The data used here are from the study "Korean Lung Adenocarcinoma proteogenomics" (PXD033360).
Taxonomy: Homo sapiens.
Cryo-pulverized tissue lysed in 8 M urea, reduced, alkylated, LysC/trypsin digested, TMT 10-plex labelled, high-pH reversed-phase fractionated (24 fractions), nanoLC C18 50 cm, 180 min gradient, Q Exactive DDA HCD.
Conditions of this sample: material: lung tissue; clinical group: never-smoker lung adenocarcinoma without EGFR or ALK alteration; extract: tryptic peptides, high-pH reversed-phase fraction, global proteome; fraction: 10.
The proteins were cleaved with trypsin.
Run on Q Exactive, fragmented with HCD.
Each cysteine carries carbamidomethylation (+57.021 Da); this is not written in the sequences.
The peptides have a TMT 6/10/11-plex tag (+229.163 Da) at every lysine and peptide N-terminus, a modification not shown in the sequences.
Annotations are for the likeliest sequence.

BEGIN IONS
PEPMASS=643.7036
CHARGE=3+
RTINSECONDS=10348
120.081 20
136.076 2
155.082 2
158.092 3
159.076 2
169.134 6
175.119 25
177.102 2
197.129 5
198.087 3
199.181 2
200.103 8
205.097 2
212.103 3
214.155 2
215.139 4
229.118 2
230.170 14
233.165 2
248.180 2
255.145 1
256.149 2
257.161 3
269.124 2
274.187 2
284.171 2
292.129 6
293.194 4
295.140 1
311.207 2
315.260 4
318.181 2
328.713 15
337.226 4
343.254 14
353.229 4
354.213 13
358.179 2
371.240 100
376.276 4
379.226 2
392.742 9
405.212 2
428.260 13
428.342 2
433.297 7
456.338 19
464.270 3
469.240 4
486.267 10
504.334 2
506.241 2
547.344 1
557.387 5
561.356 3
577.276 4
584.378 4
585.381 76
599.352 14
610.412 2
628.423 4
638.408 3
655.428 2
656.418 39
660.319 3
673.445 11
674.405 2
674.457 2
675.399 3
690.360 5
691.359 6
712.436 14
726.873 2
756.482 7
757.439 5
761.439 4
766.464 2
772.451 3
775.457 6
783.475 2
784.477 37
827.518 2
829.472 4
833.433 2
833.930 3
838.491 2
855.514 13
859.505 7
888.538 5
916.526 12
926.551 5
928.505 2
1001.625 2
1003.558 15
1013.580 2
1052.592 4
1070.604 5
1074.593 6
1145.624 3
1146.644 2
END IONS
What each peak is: 175.119 is y1 +R, 274.187 is y2 +V, 371.240 is y3 +P, 486.267 is y4 +D, 599.352 is y5 +L, 712.436 is y6 +L, 859.505 is y7 +F, 916.526 is y8 +G, 1003.558 is y9 +S, 1074.593 is y10 +A, 1145.624 is y11 +A, 343.254 is b1 +L, 456.338 is b2 +L, 585.381 is b3 +E, 656.418 is b4 +A, 784.477 is b5 +Q, 855.514 is b6 +A, 926.551 is b7 +A, 1013.580 is b8 +S, 1070.604 is b9 +G, 158.092 is y1-NH3, 257.161 is y2-NH3, 353.229 is y3-H2O, 354.213 is y3-NH3, 469.240 is y4-NH3, 638.408 is b4-H2O, 766.464 is b5-H2O, 838.491 is b6-NH3, 1052.592 is b9-H2O, 315.260 is a1, 428.342 is a2, 557.387 is a3, 628.423 is a4, 756.482 is a5, 827.518 is a6, 159.076 is internal-AS, 169.134 is internal-PV-CO, 177.102 is internal-GF-CO, 197.129 is internal-PV, 200.103 is internal-AQ, 205.097 is internal-GF, 229.118 is internal-LD, 292.129 is internal-SGF, 318.181 is internal-GFL, 405.212 is internal-SGFL, 120.081 is immonium F, 230.170 is tag ion
ID: LLEAQAASGFLLDPVR, 99%
Modifications: only the fixed ones
Formula: C85[13C]4H146N21[15N]O25
Precursor mass error: -2.3 ppm
Matched intensity: 75%
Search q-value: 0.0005
Organism: Homo sapiens
Cleavage: one end was not made by the enzyme
Stretches of unproven order: none